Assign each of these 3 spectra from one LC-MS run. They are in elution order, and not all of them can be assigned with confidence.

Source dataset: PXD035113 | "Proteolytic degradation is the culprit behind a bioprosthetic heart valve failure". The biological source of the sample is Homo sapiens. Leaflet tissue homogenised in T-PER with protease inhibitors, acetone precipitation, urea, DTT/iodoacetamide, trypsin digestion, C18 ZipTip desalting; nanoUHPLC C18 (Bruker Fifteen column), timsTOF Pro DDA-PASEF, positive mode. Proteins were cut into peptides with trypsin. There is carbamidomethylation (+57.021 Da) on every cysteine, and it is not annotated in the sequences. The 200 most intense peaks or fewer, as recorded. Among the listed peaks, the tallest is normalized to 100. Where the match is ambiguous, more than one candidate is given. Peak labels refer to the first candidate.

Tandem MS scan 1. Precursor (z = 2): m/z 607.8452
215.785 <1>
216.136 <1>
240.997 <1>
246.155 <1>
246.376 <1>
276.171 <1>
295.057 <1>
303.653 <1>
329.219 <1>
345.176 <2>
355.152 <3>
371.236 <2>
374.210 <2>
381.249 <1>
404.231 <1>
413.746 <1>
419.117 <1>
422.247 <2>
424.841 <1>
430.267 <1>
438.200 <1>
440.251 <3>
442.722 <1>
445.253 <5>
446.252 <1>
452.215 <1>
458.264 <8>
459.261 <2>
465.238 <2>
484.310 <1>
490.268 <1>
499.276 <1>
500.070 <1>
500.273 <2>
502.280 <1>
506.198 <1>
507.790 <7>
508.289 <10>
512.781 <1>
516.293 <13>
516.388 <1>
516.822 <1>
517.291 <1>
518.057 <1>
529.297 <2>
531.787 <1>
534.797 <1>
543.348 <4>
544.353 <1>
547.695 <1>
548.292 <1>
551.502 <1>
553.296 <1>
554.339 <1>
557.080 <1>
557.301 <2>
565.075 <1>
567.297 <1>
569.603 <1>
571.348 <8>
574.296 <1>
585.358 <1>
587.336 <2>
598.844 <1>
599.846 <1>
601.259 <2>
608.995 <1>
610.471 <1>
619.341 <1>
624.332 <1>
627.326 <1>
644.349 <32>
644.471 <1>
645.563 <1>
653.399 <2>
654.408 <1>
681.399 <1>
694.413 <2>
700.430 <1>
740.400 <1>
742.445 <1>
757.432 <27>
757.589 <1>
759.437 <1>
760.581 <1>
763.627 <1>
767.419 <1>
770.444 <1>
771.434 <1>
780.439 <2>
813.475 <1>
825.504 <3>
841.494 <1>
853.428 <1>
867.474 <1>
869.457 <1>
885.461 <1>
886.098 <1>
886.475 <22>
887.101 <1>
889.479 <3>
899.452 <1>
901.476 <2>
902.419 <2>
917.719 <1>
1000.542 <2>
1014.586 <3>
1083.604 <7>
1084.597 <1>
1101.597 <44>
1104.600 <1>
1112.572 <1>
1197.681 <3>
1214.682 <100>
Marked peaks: y2 (246.155), y3 (374.210), y4 (445.253), y5 (516.293), y6 (644.349), y7 (757.432), y8 (886.475), y9 (1014.586), y9(2+) (507.790), y10 (1101.597), b3 (329.219), b4 (458.264), b5 (571.348), b7 (770.444), y6-17 (627.326), y7-17 (740.400), y8-17 (869.457), y9-17(2+) (499.276), y10-18 (1083.604), b4-18 (440.251), b6-18 (681.399), a4 (430.267), a5 (543.348), a7 (742.445), prec-18(2+) (598.844), prec (1214.682), internal SK (216.136), internal SKE (345.176), y4 isotope (446.252), a5 isotope (544.353)
Possible peptides:
1. LSKELQAAQAR (near certain, 99%)
Matched intensity: 75%
Bond coverage: 9 of 10
Species: Homo sapiens

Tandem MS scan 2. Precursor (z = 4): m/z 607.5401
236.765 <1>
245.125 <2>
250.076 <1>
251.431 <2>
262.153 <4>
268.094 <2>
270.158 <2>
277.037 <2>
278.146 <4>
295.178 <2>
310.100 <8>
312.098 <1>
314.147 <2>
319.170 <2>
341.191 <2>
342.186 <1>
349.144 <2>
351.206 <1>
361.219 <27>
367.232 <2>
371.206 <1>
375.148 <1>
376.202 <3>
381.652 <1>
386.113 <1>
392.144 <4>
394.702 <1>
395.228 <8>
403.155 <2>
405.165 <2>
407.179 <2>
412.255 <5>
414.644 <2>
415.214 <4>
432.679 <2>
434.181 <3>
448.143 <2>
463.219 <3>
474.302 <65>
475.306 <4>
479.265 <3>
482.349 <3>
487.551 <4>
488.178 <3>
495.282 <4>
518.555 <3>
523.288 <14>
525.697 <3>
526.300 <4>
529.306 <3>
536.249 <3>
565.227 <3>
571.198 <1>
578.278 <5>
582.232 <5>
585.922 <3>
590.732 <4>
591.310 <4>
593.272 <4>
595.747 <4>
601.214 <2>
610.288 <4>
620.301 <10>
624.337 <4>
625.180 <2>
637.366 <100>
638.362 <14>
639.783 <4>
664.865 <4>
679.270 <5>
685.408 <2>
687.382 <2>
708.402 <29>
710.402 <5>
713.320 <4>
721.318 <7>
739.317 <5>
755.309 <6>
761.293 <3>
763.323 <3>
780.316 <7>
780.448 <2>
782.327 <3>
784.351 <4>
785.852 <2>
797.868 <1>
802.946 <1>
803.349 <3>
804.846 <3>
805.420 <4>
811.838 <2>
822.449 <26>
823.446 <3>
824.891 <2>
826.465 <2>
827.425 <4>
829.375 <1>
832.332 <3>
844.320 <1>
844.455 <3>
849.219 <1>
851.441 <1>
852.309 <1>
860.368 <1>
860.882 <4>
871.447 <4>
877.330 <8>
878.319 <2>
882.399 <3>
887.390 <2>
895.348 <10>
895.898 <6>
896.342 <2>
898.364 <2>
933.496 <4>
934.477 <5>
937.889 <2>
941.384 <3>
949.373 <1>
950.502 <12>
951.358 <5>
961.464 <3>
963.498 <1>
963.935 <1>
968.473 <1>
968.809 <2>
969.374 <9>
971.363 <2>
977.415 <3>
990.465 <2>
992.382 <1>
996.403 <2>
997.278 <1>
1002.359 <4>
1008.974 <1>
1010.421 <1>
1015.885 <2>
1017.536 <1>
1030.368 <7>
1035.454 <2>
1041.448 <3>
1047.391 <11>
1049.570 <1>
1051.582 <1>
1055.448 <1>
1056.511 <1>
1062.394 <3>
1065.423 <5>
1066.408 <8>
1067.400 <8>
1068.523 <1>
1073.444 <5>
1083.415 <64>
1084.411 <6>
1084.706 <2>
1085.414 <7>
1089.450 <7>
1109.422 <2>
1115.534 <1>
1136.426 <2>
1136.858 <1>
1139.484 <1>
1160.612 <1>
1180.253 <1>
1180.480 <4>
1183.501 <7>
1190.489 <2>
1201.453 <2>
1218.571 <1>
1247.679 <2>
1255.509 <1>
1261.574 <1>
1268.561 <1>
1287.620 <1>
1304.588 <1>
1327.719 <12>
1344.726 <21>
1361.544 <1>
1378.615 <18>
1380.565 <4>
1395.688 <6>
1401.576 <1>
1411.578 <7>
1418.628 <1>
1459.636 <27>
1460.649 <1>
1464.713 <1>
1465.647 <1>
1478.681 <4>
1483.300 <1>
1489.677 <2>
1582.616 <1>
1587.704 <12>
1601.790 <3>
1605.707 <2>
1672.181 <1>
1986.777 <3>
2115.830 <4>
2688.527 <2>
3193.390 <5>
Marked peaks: y11 (1247.679), y11(2+) (624.337), y12 (1344.726), b5 (582.232), b10 (1083.415), b11 (1180.480), b13 (1380.565), y8-17 (933.496), y12-17 (1327.719), b10-18 (1065.423), b14-18 (1459.636), b10 isotope (1084.411), b10 2nd isotope (1085.414), b14-18 isotope (1460.649)
Possible peptides:
1. MEYASDASLDPEAPWPPAPRAR (toss-up, 60%)
2. other (toss-up, 40%)

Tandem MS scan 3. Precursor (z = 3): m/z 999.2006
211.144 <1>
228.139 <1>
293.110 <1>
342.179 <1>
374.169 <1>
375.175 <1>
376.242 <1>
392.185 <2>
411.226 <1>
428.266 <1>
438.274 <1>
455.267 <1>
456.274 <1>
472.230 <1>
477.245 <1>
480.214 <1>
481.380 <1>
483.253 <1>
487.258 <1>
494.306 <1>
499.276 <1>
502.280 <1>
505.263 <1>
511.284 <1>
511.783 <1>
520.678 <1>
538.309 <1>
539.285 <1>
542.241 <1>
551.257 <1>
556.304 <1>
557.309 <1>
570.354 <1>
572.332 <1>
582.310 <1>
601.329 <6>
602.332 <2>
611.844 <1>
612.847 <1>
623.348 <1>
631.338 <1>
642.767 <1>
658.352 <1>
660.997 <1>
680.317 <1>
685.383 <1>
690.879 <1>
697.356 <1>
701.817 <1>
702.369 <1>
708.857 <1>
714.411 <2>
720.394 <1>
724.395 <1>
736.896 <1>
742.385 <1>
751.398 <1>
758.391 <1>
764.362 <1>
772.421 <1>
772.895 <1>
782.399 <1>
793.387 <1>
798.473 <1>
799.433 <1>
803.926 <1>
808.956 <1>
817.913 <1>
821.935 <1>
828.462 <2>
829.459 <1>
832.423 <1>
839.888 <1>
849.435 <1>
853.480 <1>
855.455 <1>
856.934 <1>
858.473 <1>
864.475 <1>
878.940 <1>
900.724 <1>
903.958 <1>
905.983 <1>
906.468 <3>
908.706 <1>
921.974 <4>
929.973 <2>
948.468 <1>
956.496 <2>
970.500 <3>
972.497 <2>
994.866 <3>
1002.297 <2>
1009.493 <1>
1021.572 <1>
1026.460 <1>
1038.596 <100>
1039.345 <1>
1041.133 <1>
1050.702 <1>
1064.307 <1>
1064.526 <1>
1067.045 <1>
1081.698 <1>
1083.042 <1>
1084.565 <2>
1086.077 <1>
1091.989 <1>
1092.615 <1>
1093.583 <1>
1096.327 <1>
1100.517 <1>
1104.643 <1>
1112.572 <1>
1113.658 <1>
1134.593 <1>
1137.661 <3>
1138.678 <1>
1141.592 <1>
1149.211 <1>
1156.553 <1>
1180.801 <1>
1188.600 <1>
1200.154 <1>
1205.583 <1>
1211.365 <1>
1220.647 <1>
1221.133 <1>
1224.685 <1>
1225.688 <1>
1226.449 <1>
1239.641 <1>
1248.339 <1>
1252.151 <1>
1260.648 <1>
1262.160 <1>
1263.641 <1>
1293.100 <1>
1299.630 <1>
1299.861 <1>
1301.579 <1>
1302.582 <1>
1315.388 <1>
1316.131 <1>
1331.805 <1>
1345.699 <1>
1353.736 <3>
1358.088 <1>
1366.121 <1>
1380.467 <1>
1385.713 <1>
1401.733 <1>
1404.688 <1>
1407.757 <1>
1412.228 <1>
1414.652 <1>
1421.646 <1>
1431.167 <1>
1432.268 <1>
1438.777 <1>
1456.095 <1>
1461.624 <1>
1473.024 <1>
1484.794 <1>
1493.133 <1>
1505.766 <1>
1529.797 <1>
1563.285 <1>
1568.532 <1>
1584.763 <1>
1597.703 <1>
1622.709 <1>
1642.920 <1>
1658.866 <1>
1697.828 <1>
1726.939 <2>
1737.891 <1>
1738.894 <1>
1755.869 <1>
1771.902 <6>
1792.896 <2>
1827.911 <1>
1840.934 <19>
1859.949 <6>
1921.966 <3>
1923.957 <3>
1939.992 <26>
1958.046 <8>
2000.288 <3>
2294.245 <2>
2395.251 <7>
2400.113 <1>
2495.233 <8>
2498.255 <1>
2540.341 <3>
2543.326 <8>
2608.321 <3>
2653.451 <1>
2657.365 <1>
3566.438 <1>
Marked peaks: y5 (601.329), y6 (714.411), y7 (828.462), y9 (1038.596), y10 (1137.661), y11 (1224.685), y12 (1353.736), y21(2+) (1220.647), b3 (342.179), b4 (455.267), b5 (556.304), b9 (1092.615), b13 (1529.797), b14(2+) (821.935), b15 (1771.902), b16(2+) (929.973), b19(2+) (1084.565), b20(2+) (1141.592), b21 (2395.251), y4-17 (487.258), y9-17 (1021.572), y9-17(2+) (511.284), y22-18(2+) (1262.160), b5-17 (539.285), b7-17 (799.433), b16-18 (1840.934), b17-18 (1939.992), b17-18(2+) (970.500), b24-18(2+) (1345.699), internal PL (211.144), internal YLD (392.185), internal PLNL (438.274), internal LYLD (505.263), b4 isotope (456.274), b5 isotope (557.309), y5 isotope (602.332), y7 isotope (829.459), y11 isotope (1225.688)
Possible peptides:
1. LNNLTFLYLDHNALESVPLNLPESLR (very likely, 90%)
Matched intensity: 55%
Bond coverage: 12 of 25
Species: Homo sapiens